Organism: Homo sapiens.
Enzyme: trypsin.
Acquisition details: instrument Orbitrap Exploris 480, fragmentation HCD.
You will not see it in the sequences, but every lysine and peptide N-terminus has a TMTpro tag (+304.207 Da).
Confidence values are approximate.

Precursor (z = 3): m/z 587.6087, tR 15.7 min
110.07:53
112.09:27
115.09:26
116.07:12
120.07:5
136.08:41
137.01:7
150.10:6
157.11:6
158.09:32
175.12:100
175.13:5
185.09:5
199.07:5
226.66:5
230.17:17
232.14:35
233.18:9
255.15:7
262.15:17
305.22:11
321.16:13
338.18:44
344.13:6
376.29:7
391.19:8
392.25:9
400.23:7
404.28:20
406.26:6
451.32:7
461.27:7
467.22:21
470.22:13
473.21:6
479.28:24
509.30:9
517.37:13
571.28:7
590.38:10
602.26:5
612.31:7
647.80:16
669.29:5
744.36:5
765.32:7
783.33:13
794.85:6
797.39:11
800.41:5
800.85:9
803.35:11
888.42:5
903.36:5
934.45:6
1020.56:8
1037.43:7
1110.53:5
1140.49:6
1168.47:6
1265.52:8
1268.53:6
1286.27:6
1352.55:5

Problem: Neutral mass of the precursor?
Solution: A neutral mass of 1759.804 Da follows from (m/z − 1.00728) × 3.

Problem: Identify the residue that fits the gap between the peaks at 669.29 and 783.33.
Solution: Gap 114.04: asparagine (N), residue mass 114.04.

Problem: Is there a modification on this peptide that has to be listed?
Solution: No modification to report.

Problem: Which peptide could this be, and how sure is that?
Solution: SSPMDRNSDEYR (confidence 99%)

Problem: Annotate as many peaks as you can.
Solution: 112.09 = immonium R-NH3, 136.08 = immonium Y, 157.11 = y1-H2O, 158.09 = y1-NH3, 175.12 = y1, 185.09 = int. SP, 305.22 = whole tag, 321.16 = y2-NH3, 338.18 = y2, 344.13 = int. PMD, 392.25 = b1, 461.27 = b2-H2O, 467.22 = y3, 470.22 = y7^2, 473.21 = int. DRNS, 479.28 = b2, 647.80 = b9^2, 669.29 = y5, 765.32 = y6-H2O, 783.33 = y6, 1037.43 = y8-NH3, 1168.47 = y9-NH3, 1265.52 = y10-NH3, 1352.55 = y11-NH3

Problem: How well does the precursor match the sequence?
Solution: Calc. m/z 587.6113, error -4.4 ppm.